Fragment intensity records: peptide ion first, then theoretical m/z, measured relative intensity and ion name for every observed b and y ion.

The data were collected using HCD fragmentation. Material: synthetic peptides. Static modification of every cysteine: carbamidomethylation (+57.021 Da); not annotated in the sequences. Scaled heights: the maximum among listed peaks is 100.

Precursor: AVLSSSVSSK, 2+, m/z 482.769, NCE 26
• 171.113 49 <b2+>
• 234.145 1 <y2+>
• 284.197 9 <b3+>
• 321.177 5 <y3+>
• 371.229 2 <b4+>
• 397.716 16 <y8++>
• 420.245 2 <y4+>
• 447.251 2 <y9++>
• 507.277 5 <y5+>
• 594.309 21 <y6+>
• 681.341 63 <y7+>
• 794.425 100 <y8+>
• 893.494 1 <y9+>

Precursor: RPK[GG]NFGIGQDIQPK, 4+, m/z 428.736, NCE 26
• 147.113 50 <y1+>
• 244.166 91 <y2+>
• 254.161 20 <b2+>
• 272.149 11 <b6+++>
• 372.224 32 <y3+>
• 379.209 13 <b5++>
• 407.720 45 <b6++>
• 464.262 37 <b7++>
• 485.308 32 <y4+>
• 492.772 26 <b8++>
• 496.299 9 <b3+>
• 556.802 14 <b9++>
• 600.335 100 <y5+>
• 610.342 16 <b4+>
• 614.315 48 <b10++>
• 728.394 21 <y6+>
• 757.410 14 <b5+>
• 785.415 37 <y7+>
• 814.432 45 <b6+>
• 927.516 18 <b7+>

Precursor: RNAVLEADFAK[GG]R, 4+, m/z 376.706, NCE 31
• 175.119 17 <y1+>
• 221.132 2 <b4++>
• 271.151 23 <b2+>
• 318.185 6 <y4++>
• 342.188 100 <b3+>
• 375.698 2 <y5++>
• 411.217 1 <y6++>
• 417.257 17 <y2+>
• 441.257 58 <b4+>
• 488.294 35 <y3+>
• 554.341 14 <b5+>
• 635.362 31 <y4+>
• 683.383 5 <b6+>
• 750.389 25 <y5+>
• 821.426 32 <y6+>
• 869.448 1 <b8+>
• 950.469 7 <y7+>

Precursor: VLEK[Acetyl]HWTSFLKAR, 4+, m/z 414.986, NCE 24
• 175.119 1 <y1+>
• 213.160 6 <b2+>
• 246.156 4 <y2+>
• 317.705 3 <y5++>
• 361.221 3 <y6++>
• 374.251 9 <y3+>
• 382.545 3 <y9+++>
• 411.745 3 <y7++>
• 439.247 12 <y10+++>
• 482.261 37 <y11+++>
• 487.335 8 <y4+>
• 504.785 8 <y8++>
• 519.956 100 <y12+++>
• 573.314 18 <y9++>
• 634.404 3 <y5+>
• 658.367 13 <y10++>
• 721.436 4 <y6+>
• 722.888 8 <y11++>
• 822.483 3 <y7+>
• 1008.562 2 <y8+>

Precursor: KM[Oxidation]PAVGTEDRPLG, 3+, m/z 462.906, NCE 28
• 189.123 15 <y2+>
• 222.617 5 <b4++>
• 272.152 2 <b5++>
• 276.138 17 <b2+>
• 286.176 9 <y3+>
• 300.662 2 <b6++>
• 343.677 2 <y6++>
• 351.186 7 <b7++>
• 373.190 5 <b3+>
• 394.201 31 <y7++>
• 422.712 4 <y8++>
• 442.277 17 <y4+>
• 444.228 65 <b4+>
• 543.296 66 <b5+>
• 551.271 18 <b10++>
• 556.291 3 <y11++>
• 557.304 100 <y5+>
• 600.317 62 <b6+>
• 656.340 21 <b12++>
• 686.347 75 <y6+>
• 701.365 9 <b7+>
• 787.394 13 <y7+>
• 844.416 27 <y8+>

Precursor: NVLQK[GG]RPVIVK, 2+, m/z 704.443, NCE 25
• 147.113 36 <y1+>
• 214.119 44 <b2+>
• 246.181 46 <y2+>
• 327.203 25 <b3+>
• 359.265 22 <y3+>
• 581.856 28 <b9++>
• 597.888 61 <y9++>
• 631.391 100 <b10++>
• 647.422 33 <y10++>
• 711.488 13 <y6+>
• 853.500 25 <b6+>
• 953.625 21 <y7+>
• 1049.621 31 <b8+>
• 1081.684 33 <y8+>
• 1162.705 67 <b9+>
• 1194.768 36 <y9+>
• 1261.774 51 <b10+>

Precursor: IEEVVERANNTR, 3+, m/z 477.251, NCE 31
• 175.119 3 <y1+>
• 243.134 12 <b2+>
• 366.199 5 <y6++>
• 372.177 3 <b3+>
• 430.720 4 <y7++>
• 471.245 1 <b4+>
• 480.254 15 <y8++>
• 529.789 23 <y9++>
• 575.290 1 <y5+>
• 594.310 100 <y10++>
• 658.831 85 <y11++>

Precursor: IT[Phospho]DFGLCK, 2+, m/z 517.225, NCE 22
• 147.113 17 <y1+>
• 295.105 40 <b2+>
• 307.143 28 <y2+>
• 410.132 14 <b3+>
• 420.228 10 <y3+>
• 477.249 56 <y4+>
• 557.201 8 <b4+>
• 614.222 2 <b5+>
• 624.317 52 <y5+>
• 727.306 4 <b6+>
• 739.344 100 <y6+>
• 887.337 4 <b7+>
• 920.358 89 <y7+>

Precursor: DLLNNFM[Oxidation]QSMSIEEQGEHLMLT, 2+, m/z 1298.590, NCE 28
• 229.118 57 <b2+>
• 342.202 37 <b3+>
• 364.190 11 <y3+>
• 456.245 20 <b4+>
• 570.288 37 <b5+>
• 614.333 28 <y5+>
• 717.357 66 <b6+>
• 800.397 61 <y7+>
• 864.392 13 <b7+>
• 928.456 35 <y8+>
• 992.451 17 <b8+>
• 1057.498 43 <y9+>
• 1079.483 16 <b9+>
• 1116.999 16 <b19++>
• 1127.993 22 <y19++>
• 1184.535 17 <y20++>
• 1186.541 100 <y10+>
• 1299.625 16 <y11+>
• 1386.657 60 <y12+>
• 1604.729 12 <y14+>

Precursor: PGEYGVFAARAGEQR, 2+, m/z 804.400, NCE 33
• 155.081 18 <b2+>
• 175.119 42 <y1+>
• 284.124 48 <b3+>
• 303.178 100 <y2+>
• 447.187 14 <b4+>
• 489.242 7 <y4+>
• 504.209 13 <b5+>
• 552.799 4 <y10++>
• 560.279 16 <y5+>
• 581.310 4 <y11++>
• 603.277 12 <b6+>
• 662.841 54 <y12++>
• 727.363 8 <y13++>
• 750.346 9 <b7+>
• 755.873 9 <y14++>
• 821.383 5 <b8+>
• 858.454 4 <y8+>
• 1005.522 9 <y9+>
• 1048.521 7 <b10+>
• 1119.558 5 <b11+>
• 1305.622 46 <b13+>
• 1433.681 12 <b14+>